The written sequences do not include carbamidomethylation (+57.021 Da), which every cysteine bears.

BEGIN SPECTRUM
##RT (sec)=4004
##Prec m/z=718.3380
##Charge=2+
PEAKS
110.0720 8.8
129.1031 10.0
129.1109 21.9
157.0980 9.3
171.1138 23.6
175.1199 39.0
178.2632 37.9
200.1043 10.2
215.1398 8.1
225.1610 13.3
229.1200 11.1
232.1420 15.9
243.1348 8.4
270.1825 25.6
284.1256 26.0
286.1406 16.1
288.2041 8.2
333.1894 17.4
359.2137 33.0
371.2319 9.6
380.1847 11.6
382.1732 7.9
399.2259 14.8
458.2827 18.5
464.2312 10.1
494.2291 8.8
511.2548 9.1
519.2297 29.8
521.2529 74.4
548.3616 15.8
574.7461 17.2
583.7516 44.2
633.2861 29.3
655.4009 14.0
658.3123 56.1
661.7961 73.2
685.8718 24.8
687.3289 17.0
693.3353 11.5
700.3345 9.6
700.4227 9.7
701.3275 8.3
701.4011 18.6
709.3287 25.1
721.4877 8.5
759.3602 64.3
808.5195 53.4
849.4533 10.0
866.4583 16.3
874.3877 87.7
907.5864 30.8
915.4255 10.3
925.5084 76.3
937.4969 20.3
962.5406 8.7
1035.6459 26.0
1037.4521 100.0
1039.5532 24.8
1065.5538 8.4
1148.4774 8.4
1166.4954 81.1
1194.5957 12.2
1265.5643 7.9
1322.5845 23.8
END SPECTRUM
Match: IGVEYDTHGMTGR (99%)
Elemental formula: C60H94N18O21S; Monoisotopic mass: 1434.6562 Da; Error: +3.7 ppm; Share of listed intensity explained: 60%; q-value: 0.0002; Protein match: Probable Xaa-Pro dipeptidase protein (RHE_CH03021, Q2K5U8); Protein's organism: Rhizobium etli; Observed mass: 1434.661 Da; Order not shown by the fragments: none
Interpreted peaks: 110.0720 -> imm H; 129.1031 -> int. GV-CO; 157.0980 -> int. GV; 171.1138 -> b(2); 175.1199 -> y(1); 229.1200 -> int. VE; 232.1420 -> y(2); 270.1825 -> b(3); 286.1406 -> int. GVE; 333.1894 -> y(3); 371.2319 -> a(4); 380.1847 -> y(7)^2+; 399.2259 -> b(4); 464.2312 -> y(4); 519.2297 -> y(9)^2+; 521.2529 -> y(5); 574.7461 -> y(10)-H2O^2+; 583.7516 -> y(10)^2+; 633.2861 -> y(11)^2+; 658.3123 -> y(6); 661.7961 -> y(12)^2+; 709.3287 -> parent-H2O^2+; 759.3602 -> y(7); 874.3877 -> y(8); 915.4255 -> b(8); 1037.4521 -> y(9); 1148.4774 -> y(10)-H2O; 1166.4954 -> y(10); 1265.5643 -> y(11); 1322.5845 -> y(12)

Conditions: Organism(s): Rhizobium etli CFN 42. Conditions of this sample: strain: CFN42; material: bacteroids from root nodules; setting: symbiosis with Phaseolus vulgaris; time: 18 days post-inoculation. Proteins were digested with trypsin. MS/MS on LTQ, fragmentation by HCD.